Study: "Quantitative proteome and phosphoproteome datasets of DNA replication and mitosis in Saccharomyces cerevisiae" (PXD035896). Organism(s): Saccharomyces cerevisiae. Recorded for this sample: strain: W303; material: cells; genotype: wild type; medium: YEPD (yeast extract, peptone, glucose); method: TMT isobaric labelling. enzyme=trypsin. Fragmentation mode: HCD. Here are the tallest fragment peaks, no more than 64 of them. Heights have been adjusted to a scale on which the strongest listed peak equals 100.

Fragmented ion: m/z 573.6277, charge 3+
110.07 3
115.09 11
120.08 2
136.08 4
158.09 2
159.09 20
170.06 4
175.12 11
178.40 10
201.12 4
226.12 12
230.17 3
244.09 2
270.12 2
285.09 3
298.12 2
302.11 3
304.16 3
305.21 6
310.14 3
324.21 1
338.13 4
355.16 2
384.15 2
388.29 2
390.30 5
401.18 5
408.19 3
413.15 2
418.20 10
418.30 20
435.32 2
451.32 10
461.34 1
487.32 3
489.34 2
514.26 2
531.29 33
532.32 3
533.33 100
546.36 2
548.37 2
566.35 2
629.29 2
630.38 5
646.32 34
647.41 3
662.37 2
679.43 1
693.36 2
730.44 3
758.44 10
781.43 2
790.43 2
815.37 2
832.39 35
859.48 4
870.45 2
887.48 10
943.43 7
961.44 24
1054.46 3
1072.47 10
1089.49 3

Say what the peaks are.
175.12 -> y1 +R, 304.16 -> y2 +E, 418.20 -> y3 +N, 531.29 -> y4 +I, 646.32 -> y5 +D, 832.39 -> y6 +W, 961.44 -> y7 +E, 1089.49 -> y8 +Q, 418.30 -> b1 +[TMTpro]-L, 533.33 -> b2 +D, 630.38 -> b3 +P, 758.44 -> b4 +Q, 887.48 -> b5 +E, 158.09 -> y1-NH3, 401.18 -> y3-NH3, 514.26 -> y4-NH3, 629.29 -> y5-NH3, 815.37 -> y6-NH3, 408.19 -> y6-NH3(2+), 943.43 -> y7-H2O, 1072.47 -> y8-NH3, 870.45 -> b5-NH3, 390.30 -> a1, 730.44 -> a4, 859.48 -> a5, 226.12 -> internal-PQ, 244.09 -> internal-NE, 302.11 -> internal-WD, 355.16 -> internal-PQE, 159.09 -> Imm-W, 305.21 -> intact tag

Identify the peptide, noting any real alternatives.
* [TMTpro]-LDPQEWDINER - 99%